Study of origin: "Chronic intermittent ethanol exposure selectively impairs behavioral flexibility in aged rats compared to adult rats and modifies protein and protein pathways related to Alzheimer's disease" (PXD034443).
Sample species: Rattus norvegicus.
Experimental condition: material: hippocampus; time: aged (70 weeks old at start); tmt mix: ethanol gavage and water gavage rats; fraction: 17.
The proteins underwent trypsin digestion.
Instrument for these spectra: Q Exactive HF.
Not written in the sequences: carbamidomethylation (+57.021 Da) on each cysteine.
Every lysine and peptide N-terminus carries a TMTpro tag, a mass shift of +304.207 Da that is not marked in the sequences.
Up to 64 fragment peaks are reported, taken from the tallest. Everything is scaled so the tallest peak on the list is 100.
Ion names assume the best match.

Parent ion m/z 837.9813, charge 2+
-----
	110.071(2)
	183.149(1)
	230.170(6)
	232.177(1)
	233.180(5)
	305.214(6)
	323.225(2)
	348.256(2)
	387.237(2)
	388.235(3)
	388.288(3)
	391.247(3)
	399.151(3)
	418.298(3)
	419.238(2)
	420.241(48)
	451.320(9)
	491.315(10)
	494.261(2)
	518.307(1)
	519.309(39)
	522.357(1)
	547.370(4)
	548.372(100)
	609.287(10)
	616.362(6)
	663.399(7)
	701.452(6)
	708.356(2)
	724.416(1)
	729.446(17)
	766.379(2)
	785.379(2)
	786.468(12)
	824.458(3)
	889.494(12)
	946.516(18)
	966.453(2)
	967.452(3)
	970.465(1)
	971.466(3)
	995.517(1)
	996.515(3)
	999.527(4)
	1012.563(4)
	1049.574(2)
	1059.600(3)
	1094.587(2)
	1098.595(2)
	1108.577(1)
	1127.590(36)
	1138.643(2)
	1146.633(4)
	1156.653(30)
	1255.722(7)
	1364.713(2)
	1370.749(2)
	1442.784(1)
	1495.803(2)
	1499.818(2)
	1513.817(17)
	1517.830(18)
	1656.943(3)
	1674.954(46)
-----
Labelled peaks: {"305.214": "intact tag", "399.151": "internal-GPED", "420.241": "b1", "451.320": "y1", "491.315": "a2", "494.261": "internal-PLGPE", "519.309": "b2", "548.372": "y2", "609.287": "internal-PLGPED", "616.362": "b3", "663.399": "y3", "701.452": "a4", "729.446": "b4", "786.468": "b5", "889.494": "y5", "946.516": "y6", "1012.563": "b7", "1059.600": "y7", "1127.590": "b8", "1138.643": "y8-H2O", "1156.653": "y8", "1255.722": "y9", "1674.954": "precursor"}
Candidate peptides:
- DVPLGPEDPK [0.99]
Mods: only the fixed ones
Calculated mass: 1673.9485 Da
Precursor error: -0.3 ppm
Bonds covered: 8 of 9
Source protein: Neurofascin (Nfasc, P97685)
Location: 1146-1155
Residues the ladder does not order: P6-E7